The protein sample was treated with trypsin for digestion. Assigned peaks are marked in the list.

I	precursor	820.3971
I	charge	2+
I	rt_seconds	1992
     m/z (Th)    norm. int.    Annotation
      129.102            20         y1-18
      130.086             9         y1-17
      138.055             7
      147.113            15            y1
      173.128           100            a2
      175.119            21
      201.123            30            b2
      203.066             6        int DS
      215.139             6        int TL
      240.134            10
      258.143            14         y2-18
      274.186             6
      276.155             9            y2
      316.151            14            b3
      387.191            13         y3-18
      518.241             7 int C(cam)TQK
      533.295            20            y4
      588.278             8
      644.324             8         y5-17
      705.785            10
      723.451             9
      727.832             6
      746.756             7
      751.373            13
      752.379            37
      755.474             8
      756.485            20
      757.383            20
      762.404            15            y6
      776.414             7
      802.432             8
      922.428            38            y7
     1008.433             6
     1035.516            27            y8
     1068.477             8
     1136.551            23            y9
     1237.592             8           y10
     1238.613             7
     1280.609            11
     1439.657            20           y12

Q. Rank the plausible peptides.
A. SLDSTTLC(cam)TQKEEK (confident)

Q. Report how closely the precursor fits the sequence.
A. The error is +1.6 ppm relative to the theoretical m/z of 820.3958.

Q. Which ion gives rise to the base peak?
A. At m/z 173.128: a2, corresponding to the first 2 residues (SL), charge 1+, minus CO.

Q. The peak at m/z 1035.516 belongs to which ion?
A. What appears at m/z 1035.516 is y8, namely the last 8 residues (LCTQKEEK), charge 1+.